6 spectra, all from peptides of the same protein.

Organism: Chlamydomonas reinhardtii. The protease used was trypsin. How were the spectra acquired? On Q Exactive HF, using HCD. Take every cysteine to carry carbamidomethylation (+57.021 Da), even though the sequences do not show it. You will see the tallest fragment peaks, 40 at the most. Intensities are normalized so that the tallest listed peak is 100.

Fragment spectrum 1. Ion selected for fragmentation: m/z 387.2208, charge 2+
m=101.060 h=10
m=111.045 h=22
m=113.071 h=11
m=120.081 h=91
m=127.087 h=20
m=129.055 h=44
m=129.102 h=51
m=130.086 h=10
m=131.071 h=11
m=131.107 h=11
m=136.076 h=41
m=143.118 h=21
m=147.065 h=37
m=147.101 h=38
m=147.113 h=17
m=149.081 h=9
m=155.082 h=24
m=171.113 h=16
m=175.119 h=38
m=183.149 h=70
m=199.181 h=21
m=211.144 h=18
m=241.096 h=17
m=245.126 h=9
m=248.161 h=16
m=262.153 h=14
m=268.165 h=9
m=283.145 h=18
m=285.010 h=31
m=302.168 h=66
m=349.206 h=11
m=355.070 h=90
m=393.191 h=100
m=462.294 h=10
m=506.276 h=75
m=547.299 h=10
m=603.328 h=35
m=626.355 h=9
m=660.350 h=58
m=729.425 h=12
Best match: LGPIMSR
Confidence in the match: near certain
Peak identities: 175.119 [y1], 262.153 [y2], 393.191 [y3], 506.276 [y4], 603.328 [y5], 302.168 [y5^2], 660.350 [y6], 171.113 [b2], 268.165 [b3], 245.126 [y2-NH3], 143.118 [a2]

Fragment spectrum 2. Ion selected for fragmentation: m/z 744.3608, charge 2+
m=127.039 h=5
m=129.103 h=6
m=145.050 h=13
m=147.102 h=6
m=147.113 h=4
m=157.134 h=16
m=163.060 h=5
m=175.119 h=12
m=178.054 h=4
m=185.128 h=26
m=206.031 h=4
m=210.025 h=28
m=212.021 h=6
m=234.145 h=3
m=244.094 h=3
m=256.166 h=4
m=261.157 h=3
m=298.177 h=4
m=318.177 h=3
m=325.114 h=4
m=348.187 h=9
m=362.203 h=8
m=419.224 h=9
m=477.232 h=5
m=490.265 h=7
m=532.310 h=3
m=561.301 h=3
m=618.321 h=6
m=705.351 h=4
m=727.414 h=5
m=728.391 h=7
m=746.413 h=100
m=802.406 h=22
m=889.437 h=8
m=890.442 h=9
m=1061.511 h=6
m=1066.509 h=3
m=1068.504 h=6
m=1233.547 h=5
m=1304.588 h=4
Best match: IAAGDGNSPSGAAAGGSK
Confidence in the match: near certain
Peak identities: 147.113 [y1], 234.145 [y2], 348.187 [y4], 419.224 [y5], 490.265 [y6], 561.301 [y7], 618.321 [y8], 705.351 [y9], 802.406 [y10], 889.437 [y11], 185.128 [b2], 256.166 [b3], 129.103 [y1-H2O], 157.134 [a2], 244.094 [int AGD], 890.442 [y11 13C]

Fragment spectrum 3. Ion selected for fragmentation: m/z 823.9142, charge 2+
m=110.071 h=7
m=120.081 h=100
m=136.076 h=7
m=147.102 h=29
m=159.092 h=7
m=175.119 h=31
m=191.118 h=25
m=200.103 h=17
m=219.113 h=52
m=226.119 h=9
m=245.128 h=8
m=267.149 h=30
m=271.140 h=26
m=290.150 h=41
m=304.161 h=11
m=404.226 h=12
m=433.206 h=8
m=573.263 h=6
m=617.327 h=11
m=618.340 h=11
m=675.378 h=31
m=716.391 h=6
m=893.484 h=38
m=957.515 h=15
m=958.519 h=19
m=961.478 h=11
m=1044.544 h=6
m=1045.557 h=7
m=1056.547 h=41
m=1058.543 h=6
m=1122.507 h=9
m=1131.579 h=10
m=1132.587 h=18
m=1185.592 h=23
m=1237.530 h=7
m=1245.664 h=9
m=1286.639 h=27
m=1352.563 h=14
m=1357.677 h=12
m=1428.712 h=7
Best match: FAAATEYAFGTITQR
Confidence in the match: near certain
Peak identities: 175.119 [y1], 404.226 [y3], 675.378 [y6], 893.484 [y8], 1056.547 [y9], 1185.592 [y10], 1286.639 [y11], 1357.677 [y12], 1428.712 [y13], 219.113 [b2], 290.150 [b3], 573.263 [b6-H2O], 191.118 [a2], 120.081 [imm(F)], 136.076 [imm(Y)]

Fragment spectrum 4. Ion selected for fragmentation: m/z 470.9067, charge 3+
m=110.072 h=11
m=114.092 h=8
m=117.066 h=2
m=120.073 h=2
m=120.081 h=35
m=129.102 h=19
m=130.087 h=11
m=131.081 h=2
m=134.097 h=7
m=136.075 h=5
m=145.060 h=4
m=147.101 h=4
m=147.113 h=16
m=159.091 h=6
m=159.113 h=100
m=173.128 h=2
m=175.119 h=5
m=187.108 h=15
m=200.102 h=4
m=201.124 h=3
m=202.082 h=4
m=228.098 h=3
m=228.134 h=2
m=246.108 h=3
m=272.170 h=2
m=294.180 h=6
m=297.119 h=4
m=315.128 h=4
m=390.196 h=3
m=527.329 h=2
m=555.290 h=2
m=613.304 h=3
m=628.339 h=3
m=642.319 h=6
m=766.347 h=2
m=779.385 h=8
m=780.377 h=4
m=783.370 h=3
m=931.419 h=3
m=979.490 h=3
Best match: SVSGTSLHSNFFK
Confidence in the match: near certain
Peak identities: 147.113 [y1], 294.180 [y2], 555.290 [y4], 642.319 [y5], 779.385 [y6], 390.196 [y6^2], 979.490 [y8], 187.108 [b2], 129.102 [y1-H2O], 130.087 [y1-NH3], 159.113 [a2], 117.066 [int SG-CO], 145.060 [int SG], 173.128 [int SL-CO], 201.124 [int SL], 202.082 [int SN], 228.098 [int SGT-H2O], 246.108 [int SGT], 110.072 [imm(H)], 120.081 [imm(F)]

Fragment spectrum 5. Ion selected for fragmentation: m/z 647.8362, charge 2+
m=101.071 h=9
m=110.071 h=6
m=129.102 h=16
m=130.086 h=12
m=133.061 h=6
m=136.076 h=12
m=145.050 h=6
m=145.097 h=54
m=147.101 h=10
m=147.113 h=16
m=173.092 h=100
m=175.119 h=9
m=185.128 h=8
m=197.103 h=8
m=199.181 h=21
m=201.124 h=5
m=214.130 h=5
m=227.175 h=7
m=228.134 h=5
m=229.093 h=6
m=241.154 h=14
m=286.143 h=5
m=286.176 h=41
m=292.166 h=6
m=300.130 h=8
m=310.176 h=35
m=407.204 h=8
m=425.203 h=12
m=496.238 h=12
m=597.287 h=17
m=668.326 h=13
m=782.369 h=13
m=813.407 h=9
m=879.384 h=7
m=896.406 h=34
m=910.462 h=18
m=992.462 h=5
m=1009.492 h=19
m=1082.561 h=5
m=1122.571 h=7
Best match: TALLNNATADYK
Confidence in the match: near certain
Peak identities: 147.113 [y1], 310.176 [y2], 425.203 [y3], 496.238 [y4], 597.287 [y5], 668.326 [y6], 782.369 [y7], 896.406 [y8], 1009.492 [y9], 1122.571 [y10], 173.092 [b2], 286.176 [b3], 129.102 [y1-H2O], 130.086 [y1-NH3], 292.166 [y2-H2O], 879.384 [y8-NH3], 992.462 [y9-NH3], 145.097 [a2], 185.128 [int AL], 199.181 [int LL-CO], 227.175 [int LL], 228.134 [int LN], 229.093 [int NN], 300.130 [int NNA], 136.076 [imm(Y)]

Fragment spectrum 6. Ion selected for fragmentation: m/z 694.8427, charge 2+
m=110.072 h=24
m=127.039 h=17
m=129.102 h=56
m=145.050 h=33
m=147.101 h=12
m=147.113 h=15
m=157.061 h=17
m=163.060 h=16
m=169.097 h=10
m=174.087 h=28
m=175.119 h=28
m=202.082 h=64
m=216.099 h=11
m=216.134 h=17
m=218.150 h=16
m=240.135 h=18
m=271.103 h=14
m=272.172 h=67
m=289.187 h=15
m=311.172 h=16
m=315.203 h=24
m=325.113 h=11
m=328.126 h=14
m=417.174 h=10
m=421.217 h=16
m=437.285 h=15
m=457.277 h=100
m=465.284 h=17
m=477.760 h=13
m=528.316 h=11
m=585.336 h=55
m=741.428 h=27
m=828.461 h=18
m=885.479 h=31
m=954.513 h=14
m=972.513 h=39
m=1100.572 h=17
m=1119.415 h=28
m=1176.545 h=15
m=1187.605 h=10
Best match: NSSGASGSGVGAPAAAK
Confidence in the match: near certain
Peak identities: 147.113 [y1], 218.150 [y2], 289.187 [y3], 457.277 [y5], 528.316 [y6], 585.336 [y7], 741.428 [y9], 828.461 [y10], 885.479 [y11], 972.513 [y12], 1100.572 [y14], 1187.605 [y15], 202.082 [b2], 417.174 [b5], 129.102 [y1-H2O], 271.103 [b3-H2O], 328.126 [b4-H2O], 174.087 [a2], 169.097 [int AP], 216.099 [int SGA], 240.135 [int APA], 311.172 [int APAA]

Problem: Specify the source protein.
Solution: 1,3-beta-glucan synthase (CHLRE_13g574900v5, A0A2K3CZX6).